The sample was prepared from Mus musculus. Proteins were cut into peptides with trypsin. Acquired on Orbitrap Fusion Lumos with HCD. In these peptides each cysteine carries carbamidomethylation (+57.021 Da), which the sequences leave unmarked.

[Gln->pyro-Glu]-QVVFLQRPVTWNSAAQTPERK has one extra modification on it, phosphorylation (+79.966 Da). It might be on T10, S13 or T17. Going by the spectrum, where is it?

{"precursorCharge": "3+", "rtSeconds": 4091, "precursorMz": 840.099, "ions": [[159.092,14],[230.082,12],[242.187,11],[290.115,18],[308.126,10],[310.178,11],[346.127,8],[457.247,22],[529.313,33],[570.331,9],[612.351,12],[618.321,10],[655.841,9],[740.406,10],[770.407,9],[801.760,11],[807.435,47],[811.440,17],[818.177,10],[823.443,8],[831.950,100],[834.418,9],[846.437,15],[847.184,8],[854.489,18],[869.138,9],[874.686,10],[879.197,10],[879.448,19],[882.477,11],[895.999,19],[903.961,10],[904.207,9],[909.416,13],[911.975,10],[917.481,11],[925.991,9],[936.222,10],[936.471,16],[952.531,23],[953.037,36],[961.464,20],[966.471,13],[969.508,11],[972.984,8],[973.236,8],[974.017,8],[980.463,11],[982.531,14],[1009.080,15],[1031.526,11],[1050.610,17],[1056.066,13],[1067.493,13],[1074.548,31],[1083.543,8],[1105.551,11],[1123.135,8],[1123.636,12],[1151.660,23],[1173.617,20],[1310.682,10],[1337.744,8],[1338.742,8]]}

What is seen for y7+ at 909.416 and y8+ at 980.463 fits T17 and does not fit S13. For y7+ at 909.416, y9+ at 1067.493 and b10+ at 1151.660, T17 gives a match and placement on T10 gives none. Position of the modification: T17. Written out: [Gln->pyro-Glu]-QVVFLQRPVTWNSAAQT[Phospho]PERK.

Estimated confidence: 99%
Peak annotations: 159.092 imm. W, 310.178 b3+, 457.247 b4+, 529.313 y4+, 570.331 b5+, 612.351 y5-H3PO4+, 740.406 y6-H3PO4+, 807.435 precursor-H3PO4+++, 811.440 y7-H3PO4+, 831.950 b15-H2O++, 834.418 precursor-NH3+++, 854.489 b7+, 882.477 y8-H3PO4+, 909.416 y7+, 925.991 y16-H3PO4++, 966.471 y16-NH3++, 969.508 y9-H3PO4+, 980.463 y8+, 982.531 y17-H3PO4++, 1031.526 y17++, 1050.610 b9+, 1056.066 y18-H3PO4++, 1067.493 y9+, 1151.660 b10+, 1337.744 b11+, 1338.742 b11+ M+1